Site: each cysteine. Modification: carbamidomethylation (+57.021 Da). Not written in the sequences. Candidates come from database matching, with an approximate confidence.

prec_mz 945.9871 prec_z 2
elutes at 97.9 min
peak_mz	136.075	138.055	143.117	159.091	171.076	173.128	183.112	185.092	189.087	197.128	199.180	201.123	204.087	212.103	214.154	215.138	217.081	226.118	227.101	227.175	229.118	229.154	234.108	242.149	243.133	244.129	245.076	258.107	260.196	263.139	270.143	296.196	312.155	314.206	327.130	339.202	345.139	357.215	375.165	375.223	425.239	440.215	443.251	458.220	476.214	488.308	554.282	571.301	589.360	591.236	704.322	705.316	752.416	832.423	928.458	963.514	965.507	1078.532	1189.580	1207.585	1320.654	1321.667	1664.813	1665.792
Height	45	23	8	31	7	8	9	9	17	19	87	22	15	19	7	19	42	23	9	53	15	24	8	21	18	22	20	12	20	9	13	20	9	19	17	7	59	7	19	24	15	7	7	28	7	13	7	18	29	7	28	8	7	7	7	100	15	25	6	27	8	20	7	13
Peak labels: 260.196 -> y2+ +KL, 375.223 -> y3+ +D, 488.308 -> y4+ +L, 589.360 -> y5+ +T, 752.416 -> y6+ +Y, 963.514 -> y8+ +PN, 1078.532 -> y9+ +D, 1207.585 -> y10+ +E, 1320.654 -> y11+ +L, 1664.813 -> y14+ +SEQ, 227.175 -> b2+ +LL, 314.206 -> b3+ +S, 443.251 -> b4+ +E, 571.301 -> b5+ +Q, 928.458 -> b8+ +LED, 357.215 -> y3-H2O+, 1189.580 -> y10-H2O+, 296.196 -> b3-H2O+, 425.239 -> b4-H2O+, 554.282 -> b5-NH3+, 199.180 -> a2+, 173.128 -> internal LS-CO, 183.112 -> internal LS-H2O, 189.087 -> internal SE-CO, 197.128 -> internal TL-H2O, 201.123 -> internal LS, 212.103 -> internal PN, 214.154 -> internal QL-CO, 215.138 -> internal TL, 217.081 -> internal SE, 229.118 -> internal LD, 242.149 -> internal QL, 243.133 -> internal LE, 244.129 -> internal DK, 245.076 -> internal ED, 258.107 -> internal EQ, 327.130 -> internal DPN, 345.139 -> internal SEQ, 375.165 -> internal PNY, 458.220 -> internal LSEQ, 476.214 -> internal PNYT, 704.322 -> internal PNYTLD, 136.075 -> immonium Y
Putative peptide: LLSEQLEDPNYTLDKL
Confidence in the match: 99%
PTMs: none
Formula: C84H135N19O30
Calculated monoisotopic mass: 1889.9622 Da
Explained intensity: 78%
Bond coverage: 12 of 15
Measured neutral mass: 1889.960 Da
Residues the ladder does not order: P9-N10, K15-L16

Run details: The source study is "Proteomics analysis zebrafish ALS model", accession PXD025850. Taxon: Danio rerio. Larvae lysed, TCA/acetone precipitation, urea, DTT reduction, iodoacetamide alkylation, trypsin digestion, C18 ZipTip cleanup; Easy-nLC II nanoLC on C18 column coupled to Q Exactive, data-dependent top17, 140 min gradient. Recorded for this sample: material: whole larvae; time: 6 days post fertilization. Digest: trypsin. Instrument for these spectra: Q Exactive.